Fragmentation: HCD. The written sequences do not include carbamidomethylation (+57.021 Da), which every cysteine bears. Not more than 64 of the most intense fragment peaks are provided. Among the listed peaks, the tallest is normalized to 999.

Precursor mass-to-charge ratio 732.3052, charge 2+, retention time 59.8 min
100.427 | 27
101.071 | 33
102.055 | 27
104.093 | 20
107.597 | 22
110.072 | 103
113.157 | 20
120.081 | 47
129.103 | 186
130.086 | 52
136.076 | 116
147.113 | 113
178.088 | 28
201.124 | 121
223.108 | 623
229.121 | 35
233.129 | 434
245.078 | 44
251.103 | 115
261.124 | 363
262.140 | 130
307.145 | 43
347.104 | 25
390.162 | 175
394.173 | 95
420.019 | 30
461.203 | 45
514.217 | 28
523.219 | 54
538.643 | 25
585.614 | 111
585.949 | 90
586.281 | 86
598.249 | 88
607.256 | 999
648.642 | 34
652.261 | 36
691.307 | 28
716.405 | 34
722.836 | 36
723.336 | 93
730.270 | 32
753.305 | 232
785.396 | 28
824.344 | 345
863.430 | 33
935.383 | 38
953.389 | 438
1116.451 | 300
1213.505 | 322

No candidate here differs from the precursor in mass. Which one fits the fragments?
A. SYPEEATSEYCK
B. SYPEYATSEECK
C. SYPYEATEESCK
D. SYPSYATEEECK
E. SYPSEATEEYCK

Option C: SYPYEATEESCK. b and y ions with a match: 7 for A, 9 for B, 12 for C, 7 for D and 6 for E.

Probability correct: 99%
Fragment assignments:
607.256 → y10++
223.108 → a2
953.389 → y8
233.129 → int YP-CO
261.124 → int YP
824.344 → y7
1213.505 → y10
1116.451 → y9
753.305 → y6
129.103 → y1-H2O
136.076 → Y immonium
251.103 → b2
147.113 → y1
394.173 → y3
598.249 → y10-H2O++
523.219 → y4
130.086 → y1-NH3
461.203 → int PYEA
307.145 → y2
935.383 → y8-H2O
652.261 → y5
102.055 → E immonium